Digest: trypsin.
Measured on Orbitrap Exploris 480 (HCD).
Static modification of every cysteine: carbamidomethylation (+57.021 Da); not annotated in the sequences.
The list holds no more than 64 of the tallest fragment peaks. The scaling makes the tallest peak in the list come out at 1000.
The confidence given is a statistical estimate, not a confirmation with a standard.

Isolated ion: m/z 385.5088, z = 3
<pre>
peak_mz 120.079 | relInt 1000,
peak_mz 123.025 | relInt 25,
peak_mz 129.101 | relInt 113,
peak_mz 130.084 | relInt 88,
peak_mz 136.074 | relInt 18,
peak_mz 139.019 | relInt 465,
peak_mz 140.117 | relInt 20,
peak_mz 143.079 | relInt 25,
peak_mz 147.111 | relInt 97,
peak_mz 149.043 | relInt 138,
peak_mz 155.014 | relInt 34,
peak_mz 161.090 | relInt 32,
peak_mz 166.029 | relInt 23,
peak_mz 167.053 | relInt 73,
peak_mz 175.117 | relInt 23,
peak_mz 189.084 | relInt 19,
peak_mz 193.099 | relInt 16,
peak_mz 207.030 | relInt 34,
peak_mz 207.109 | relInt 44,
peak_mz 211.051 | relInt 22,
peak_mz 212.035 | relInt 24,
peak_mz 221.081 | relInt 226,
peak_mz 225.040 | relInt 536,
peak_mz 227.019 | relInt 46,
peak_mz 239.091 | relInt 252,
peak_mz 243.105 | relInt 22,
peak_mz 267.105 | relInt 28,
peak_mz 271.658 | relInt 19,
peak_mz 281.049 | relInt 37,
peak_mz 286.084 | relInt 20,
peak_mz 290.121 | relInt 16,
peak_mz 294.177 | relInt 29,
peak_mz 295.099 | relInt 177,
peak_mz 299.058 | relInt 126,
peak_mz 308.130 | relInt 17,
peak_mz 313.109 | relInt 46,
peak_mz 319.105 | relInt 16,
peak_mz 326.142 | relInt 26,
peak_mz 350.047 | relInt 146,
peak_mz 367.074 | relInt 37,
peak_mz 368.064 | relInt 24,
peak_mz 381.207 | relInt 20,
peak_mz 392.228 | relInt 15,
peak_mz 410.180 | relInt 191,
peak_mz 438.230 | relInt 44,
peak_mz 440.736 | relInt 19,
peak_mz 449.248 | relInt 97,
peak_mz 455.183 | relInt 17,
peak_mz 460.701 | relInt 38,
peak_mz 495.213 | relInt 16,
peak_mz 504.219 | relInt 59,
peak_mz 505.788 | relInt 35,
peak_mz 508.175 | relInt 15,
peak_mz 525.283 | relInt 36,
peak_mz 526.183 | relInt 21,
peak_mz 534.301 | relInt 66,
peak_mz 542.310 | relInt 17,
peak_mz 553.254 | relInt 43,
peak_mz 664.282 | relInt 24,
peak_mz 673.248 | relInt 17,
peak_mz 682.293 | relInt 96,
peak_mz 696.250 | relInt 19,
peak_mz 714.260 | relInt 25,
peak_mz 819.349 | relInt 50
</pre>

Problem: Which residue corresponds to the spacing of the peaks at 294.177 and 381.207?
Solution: The separation is 87.030, consistent with serine (S) at residue mass 87.032.

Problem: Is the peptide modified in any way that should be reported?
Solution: No, nothing to report.

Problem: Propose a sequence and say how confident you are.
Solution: FSTHEDGSFK (confidence 99%)

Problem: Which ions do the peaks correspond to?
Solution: 120.079 is imm. F, 129.101 is y1-H2O, 130.084 is y1-NH3, 147.111 is y1, 207.109 is a2, 294.177 is y2, 308.130 is int STH-H2O, 326.142 is int STH, 381.207 is y3, 410.180 is y7^2, 438.230 is y4, 455.183 is int STHE, 460.701 is y8^2, 495.213 is y9-H2O^2, 504.219 is y9^2, 553.254 is y5, 664.282 is y6-H2O, 682.293 is y6, 819.349 is y7

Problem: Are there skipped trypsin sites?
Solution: None were missed.

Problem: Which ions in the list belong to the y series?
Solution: y1, y2, y3, y4, y5, y6, y7, y8 and y9.